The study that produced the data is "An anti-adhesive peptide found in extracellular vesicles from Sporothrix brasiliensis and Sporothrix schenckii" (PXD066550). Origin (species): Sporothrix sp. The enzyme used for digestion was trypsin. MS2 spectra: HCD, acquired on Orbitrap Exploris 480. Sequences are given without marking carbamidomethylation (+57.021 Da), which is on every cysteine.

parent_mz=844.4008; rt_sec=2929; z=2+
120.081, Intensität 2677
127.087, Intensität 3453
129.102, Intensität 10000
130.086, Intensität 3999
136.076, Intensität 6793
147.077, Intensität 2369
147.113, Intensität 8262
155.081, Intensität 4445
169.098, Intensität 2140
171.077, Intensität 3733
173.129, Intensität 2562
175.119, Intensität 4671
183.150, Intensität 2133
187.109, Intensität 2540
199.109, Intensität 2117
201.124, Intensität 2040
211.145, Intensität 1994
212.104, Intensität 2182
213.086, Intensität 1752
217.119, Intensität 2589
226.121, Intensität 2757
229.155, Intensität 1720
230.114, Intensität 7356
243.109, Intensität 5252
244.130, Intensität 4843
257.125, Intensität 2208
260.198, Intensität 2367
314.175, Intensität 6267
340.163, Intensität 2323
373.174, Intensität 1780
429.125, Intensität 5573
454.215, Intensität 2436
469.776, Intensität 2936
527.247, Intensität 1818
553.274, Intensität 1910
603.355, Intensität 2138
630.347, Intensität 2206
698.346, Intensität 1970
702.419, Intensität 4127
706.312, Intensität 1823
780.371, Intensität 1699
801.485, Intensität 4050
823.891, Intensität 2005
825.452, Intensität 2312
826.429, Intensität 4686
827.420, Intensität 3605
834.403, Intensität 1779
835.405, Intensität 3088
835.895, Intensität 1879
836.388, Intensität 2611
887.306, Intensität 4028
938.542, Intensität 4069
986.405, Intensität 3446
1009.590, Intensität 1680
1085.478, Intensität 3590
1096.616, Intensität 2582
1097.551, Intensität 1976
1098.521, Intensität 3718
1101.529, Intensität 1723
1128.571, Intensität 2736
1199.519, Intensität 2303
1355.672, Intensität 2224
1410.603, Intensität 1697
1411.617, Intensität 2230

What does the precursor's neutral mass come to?
1686.787 Da, which is the difference m/z − 1.00728 multiplied by 2.

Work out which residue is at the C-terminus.
That is lysine (K).

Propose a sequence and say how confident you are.
[Gln->pyro-Glu]-QSDDYSAHVVNQTIK
Probability: 99%

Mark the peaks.
| m/z | ion |
|---|---|
| 147.113 | y1 |
| 260.198 | y2 |
| 603.355 | y5 |
| 702.419 | y6 |
| 801.485 | y7 |
| 938.542 | y8 |
| 469.776 | y8^2 |
| 1009.590 | y9 |
| 1096.616 | y10 |
| 630.347 | y11^2 |
| 429.125 | b4 |
| 887.306 | b8 |
| 1199.519 | b11 |
| 129.102 | y1-18 |
| 130.086 | y1-17 |
| 780.371 | y14-17^2 |
| 1410.603 | b13-18 |
| 171.077 | a2 |
| 835.405 | precursor-18^2 |
| 835.895 | precursor-17^2 |
| 136.076 | imm(Y) |
| 1411.617 | b13-18 iso1 |

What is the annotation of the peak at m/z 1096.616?
The identity of the m/z 1096.616 peak is y10: the last 10 residues (SAHVVNQTIK), charge 1+.

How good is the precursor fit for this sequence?
Compared with the calculated m/z (844.3997), the error amounts to +1.3 ppm.

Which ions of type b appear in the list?
b4, b8 and b11.